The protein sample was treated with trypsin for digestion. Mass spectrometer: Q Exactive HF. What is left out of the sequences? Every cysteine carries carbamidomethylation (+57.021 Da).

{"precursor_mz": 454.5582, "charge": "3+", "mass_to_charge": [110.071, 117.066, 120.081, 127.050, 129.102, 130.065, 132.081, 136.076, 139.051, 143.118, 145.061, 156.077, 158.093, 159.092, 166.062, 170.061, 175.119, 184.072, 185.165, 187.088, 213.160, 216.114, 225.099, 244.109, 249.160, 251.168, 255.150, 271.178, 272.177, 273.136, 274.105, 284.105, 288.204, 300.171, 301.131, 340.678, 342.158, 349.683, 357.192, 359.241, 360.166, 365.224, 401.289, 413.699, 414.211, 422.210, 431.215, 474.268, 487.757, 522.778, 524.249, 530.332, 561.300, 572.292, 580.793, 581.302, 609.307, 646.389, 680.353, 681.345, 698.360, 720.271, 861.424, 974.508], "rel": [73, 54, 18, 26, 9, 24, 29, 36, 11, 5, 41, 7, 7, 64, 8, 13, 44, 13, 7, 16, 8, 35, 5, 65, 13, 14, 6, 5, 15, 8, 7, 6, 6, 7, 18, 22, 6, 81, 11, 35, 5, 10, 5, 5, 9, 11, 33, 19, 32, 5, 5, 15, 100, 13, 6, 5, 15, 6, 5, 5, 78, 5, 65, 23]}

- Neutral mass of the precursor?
  1360.653 Da = 3 × (m/z − 1.00728).

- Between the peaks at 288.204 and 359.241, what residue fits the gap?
  The gap is 71.037, which matches alanine (A), residue mass 71.037.

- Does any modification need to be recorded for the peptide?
  Nope.

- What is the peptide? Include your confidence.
  GSGWLYHSDAIR - 99%

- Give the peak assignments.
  {"y1+": 175.12, "y2+": 288.20, "y3+": 359.24, "y4+": 474.27, "y5+": 561.30, "y6+": 698.36, "y6++": 349.68, "y7+": 861.42, "y7++": 431.22, "y8+": 974.51, "y8++": 487.76, "y9++": 580.79, "y10++": 609.31, "b2+": 145.06, "y1-NH3+": 158.09, "y2-NH3+": 271.18, "y6-H2O+": 680.35, "y6-H2O++": 340.68, "y7-H2O++": 422.21, "b2-H2O+": 127.05, "b3-H2O+": 184.07, "a2+": 117.07, "internal GW-CO": 216.11, "internal HS": 225.10, "internal GW": 244.11, "internal WL-CO": 272.18, "internal YH-CO": 273.14, "internal SDA": 274.11, "internal WL": 300.17, "internal YH": 301.13, "internal GWL": 357.19, "internal LYH": 414.21, "Imm-H": 110.07, "Imm-Y": 136.08, "Imm-W": 159.09}

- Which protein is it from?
  Plakophilin-1 (PKP1, Q13835), residues 539 to 550.